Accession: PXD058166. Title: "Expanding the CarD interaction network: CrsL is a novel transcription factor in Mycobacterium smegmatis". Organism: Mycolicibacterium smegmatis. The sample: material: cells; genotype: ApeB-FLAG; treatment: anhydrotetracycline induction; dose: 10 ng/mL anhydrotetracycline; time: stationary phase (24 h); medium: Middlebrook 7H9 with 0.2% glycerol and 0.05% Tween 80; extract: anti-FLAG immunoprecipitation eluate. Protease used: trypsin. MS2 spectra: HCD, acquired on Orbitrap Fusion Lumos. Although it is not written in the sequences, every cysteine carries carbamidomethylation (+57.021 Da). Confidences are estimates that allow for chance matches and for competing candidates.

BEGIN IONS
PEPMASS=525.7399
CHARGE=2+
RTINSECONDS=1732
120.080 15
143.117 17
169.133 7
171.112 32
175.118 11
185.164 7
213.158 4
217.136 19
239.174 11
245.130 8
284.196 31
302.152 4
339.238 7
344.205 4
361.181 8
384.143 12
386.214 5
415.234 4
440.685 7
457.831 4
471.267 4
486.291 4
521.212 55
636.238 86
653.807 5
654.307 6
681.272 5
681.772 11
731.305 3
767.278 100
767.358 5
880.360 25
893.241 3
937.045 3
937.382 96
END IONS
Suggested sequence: IGLMDCGER
Probability: 99%
Modifications: only the fixed ones
Monoisotopic mass: 1049.4634 Da
Mass error: +1.8 ppm
Explained intensity: 82%
Cleavages seen: 7 of 8
Taxon: Mycolicibacterium smegmatis
Measured neutral mass: 1049.465 Da
Order taken from the database: G7-E8
Peak annotations:
- 143.117: a2
- 171.112: b2
- 175.118: y1
- 217.136: internal LM-28
- 245.130: internal LM
- 284.196: b3
- 302.152: internal GLM
- 361.181: y3
- 384.143: y6^2+
- 415.234: b4
- 440.685: y7^2+
- 521.212: y4
- 636.238: y5
- 767.278: y6
- 880.360: y7
- 937.382: y8